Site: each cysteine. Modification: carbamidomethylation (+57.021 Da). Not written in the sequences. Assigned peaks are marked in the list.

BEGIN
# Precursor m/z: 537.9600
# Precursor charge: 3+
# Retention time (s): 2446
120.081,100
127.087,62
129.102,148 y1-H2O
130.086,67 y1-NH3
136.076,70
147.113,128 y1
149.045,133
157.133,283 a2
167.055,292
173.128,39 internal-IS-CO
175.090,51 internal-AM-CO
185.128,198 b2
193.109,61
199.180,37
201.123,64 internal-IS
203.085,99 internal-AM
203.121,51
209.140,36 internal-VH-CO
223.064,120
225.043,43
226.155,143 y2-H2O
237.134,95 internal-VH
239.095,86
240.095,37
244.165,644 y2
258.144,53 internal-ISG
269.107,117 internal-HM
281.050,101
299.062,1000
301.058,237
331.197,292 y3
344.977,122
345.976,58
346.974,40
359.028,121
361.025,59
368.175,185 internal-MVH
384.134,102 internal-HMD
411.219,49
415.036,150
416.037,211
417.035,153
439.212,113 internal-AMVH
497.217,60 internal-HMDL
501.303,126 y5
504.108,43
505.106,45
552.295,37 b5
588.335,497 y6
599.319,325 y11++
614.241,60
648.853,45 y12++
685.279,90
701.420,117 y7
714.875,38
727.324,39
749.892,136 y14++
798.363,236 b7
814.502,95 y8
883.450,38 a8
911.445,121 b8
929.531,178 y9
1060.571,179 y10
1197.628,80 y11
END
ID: IAMVHMDLISGLSPK [99%]
Precursor error: +3.6 ppm; Explained intensity: 58%; Bond coverage: 13 of 14; Protein: Glycerol uptake operon antiterminator regulatory protein (glpP, C7GAT0); Position in protein: 59-73

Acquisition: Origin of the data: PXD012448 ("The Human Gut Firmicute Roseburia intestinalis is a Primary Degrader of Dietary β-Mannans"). Material from Roseburia intestinalis L1-82 was analysed. Experimental condition: strain: L1-82; genome: PRJNA30005; medium: YCFA with 0.5% acetylated galactoglucomannan; time: mid-exponential phase. The sample was digested using trypsin. Acquired on Q Exactive with HCD.